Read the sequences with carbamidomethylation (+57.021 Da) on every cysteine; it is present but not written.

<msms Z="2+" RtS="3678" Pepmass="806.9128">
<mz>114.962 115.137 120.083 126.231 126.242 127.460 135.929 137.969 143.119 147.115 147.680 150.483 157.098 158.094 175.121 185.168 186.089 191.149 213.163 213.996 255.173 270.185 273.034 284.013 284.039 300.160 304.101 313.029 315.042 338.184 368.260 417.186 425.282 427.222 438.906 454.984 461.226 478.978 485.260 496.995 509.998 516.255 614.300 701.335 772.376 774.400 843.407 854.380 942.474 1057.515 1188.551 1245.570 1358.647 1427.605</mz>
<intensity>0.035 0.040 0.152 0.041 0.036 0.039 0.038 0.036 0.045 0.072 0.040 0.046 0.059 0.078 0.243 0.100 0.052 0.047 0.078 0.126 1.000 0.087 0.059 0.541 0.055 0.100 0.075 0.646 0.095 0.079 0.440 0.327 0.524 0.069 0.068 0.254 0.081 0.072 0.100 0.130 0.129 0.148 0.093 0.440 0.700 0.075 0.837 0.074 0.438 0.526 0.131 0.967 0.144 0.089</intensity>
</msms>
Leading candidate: [Acetyl]-IVIGMDVAASEFYR (confidence 0.99)
PTMs: acetylation on the N-terminus; Formula: C73H113N17O22S; Calculated monoisotopic mass: 1611.7967 Da; Precursor mass error: +8.9 ppm; From protein: Gamma-enolase (ENO2, P09104); Precursor neutral mass: 1611.811 Da; Order taken from the database: I1-V2
Fragment assignments: imm(F) at 120.083; y1-NH3 at 158.094; y1 at 175.121; internal VI-CO at 185.168; internal VI at 213.163; b2 at 255.173; internal VIG at 270.185; internal GMD at 304.101; y2 at 338.184; b3 at 368.260; internal IGMD at 417.186; b4 at 425.282; y3 at 485.260; y4 at 614.300; y5 at 701.335; y6 at 772.376; y7 at 843.407; y8 at 942.474; y9 at 1057.515; y10 at 1188.551; y11 at 1245.570; y12 at 1358.647

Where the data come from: Taxon: Homo sapiens. Proteolysis: trypsin. Fragmented using HCD.